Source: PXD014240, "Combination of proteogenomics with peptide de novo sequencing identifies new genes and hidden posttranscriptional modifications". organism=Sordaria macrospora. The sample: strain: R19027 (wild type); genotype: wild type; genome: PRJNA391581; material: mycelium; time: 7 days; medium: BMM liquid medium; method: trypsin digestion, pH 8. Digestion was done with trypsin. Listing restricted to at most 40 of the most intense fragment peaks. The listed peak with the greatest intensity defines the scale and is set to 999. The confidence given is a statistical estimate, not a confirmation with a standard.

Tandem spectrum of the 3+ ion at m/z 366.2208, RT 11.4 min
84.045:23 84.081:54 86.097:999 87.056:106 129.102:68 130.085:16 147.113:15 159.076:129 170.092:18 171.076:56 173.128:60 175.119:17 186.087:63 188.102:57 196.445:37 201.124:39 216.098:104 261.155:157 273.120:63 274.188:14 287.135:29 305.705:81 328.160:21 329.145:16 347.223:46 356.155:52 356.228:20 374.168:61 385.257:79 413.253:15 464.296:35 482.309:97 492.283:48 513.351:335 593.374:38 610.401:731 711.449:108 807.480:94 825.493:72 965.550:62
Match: ISANTPPLRK (99%)
PTMs: none
Calculated mass: 1095.6400 Da
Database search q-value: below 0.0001
Neutral mass: 1095.641 Da
Cleavage: one end was not made by the enzyme
Order taken from the database: P7-R9
Labelled peaks:
- 86.097: imm L/I
- 610.401: y5
- 513.351: y4
- 159.076: internal-SA
- 711.449: y6
- 87.056: imm N
- 216.098: internal-NT
- 807.480: y7-18
- 305.705: y5^2
- 825.493: y7
- 129.102: y1-18
- 186.087: internal-AN
- 273.120: internal-SAN
- 965.550: y9-18
- 374.168: internal-SANT
- 173.128: a2
- 188.102: internal-NT-28
- 84.081: imm K-17
- 492.283: y9^2
- 347.223: y6-18^2
- 201.124: b2
- 593.374: y5-17
- 464.296: internal-PPLR
- 287.135: internal-ANT
- 356.228: y6^2
- 130.085: y1-17
- 413.253: y7^2
- 147.113: y1